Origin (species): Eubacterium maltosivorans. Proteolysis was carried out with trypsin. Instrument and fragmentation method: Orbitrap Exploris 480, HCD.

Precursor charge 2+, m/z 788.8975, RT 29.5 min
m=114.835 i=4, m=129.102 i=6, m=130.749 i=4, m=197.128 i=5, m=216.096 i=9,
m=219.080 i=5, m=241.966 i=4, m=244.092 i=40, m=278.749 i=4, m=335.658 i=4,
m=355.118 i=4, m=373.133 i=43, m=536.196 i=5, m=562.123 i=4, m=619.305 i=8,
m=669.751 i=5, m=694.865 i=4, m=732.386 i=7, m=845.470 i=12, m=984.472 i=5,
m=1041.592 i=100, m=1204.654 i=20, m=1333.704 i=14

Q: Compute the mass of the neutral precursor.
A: Mass (neutral) 1575.780 Da, computed as (m/z − 1.00728) × 2.

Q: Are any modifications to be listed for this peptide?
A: No, none to report.

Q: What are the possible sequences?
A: NEEYPVLIEVSER, 99%

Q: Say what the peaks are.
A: 619.305: y5, 732.386: y6, 845.470: y7, 1041.592: y9, 1204.654: y10, 1333.704: y11, 244.092: b2, 373.133: b3, 536.196: b4, 216.096: a2, 197.128: int. PV

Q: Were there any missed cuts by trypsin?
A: No missed sites.

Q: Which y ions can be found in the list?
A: y5, y6, y7, y9, y10 and y11.

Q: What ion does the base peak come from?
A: The annotation at m/z 1041.592 is y9, which stands for the last 9 residues (PVLIEVSER), charge 1+.